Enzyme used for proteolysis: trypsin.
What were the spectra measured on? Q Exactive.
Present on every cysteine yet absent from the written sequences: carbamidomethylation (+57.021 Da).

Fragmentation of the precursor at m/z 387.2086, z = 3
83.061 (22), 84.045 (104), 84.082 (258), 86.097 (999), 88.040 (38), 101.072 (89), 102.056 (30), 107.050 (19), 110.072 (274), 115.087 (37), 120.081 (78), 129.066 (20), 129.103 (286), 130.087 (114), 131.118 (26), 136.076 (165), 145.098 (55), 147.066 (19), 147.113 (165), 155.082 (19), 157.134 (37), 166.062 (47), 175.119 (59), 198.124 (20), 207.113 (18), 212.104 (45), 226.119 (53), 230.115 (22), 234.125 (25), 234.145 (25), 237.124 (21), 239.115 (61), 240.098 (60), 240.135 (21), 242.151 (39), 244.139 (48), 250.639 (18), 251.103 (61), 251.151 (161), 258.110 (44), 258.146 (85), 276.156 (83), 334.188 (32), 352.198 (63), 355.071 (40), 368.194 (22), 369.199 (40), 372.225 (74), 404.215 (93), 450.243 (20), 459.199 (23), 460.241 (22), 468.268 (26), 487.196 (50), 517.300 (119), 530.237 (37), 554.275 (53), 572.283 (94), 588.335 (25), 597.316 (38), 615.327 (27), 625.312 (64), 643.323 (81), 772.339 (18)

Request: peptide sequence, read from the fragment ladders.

In neutral form, the 3+ precursor at m/z 387.2086 has a mass of 1158.604 Da.

With water plus a proton (19.018) as the starting point, the y ladder from the C-terminus reads:
y1 147.113: +128.095 = K
y2 276.156: +129.043 = E
y3 404.215: +128.059 = Q
y4 517.300: +113.085 = L/I
y5 588.335: +71.035 = A
MH+ - last y ion: 571.28 = a gap, not read here

The b series is read from the N-terminus and starts from a proton (1.007):
b2 251.151: +250.144 = a gap (could be H + L/I, in either order)
b3 352.198: +101.047 = T
b5 572.283: +220.085 = a gap (could be G + Y, in either order)
b6 643.323: +71.040 = A

Reading, N- to C-terminus: [gap 250.144]T[gap 220.085]ALQEK (unresolved stretches are given as masses). Read L as L or I.

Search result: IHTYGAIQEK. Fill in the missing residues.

250.144 Da is IH, whose residues add up to 250.143.
220.085 Da is YG, whose residues add up to 220.085.
Total: 1158.603 Da calculated, 1158.604 Da from the precursor.

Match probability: 99%
Annotated peaks: y1 (147.113), y2 (276.156), y3 (404.215), y4 (517.300), y5 (588.335), b2 (251.151), b3 (352.198), b5 (572.283), b6 (643.323), y1-18 (129.103), y1-17 (130.087), y2-18 (258.146), y4-17^2 (250.639), b3-18 (334.188), b5-18 (554.275), b6-18 (625.312), a6 (615.327), int GA (129.066), int QE-28 (230.115), int HT (239.115), int QE-18 (240.098), int IQ (242.151), int QE (258.110), int HTYG (459.199), Imm-E-18 (84.045), Imm-K-17 (84.082), Imm-L/I (86.097), Imm-Q (101.072), Imm-E (102.056), Imm-H (110.072), Imm-Y (136.076)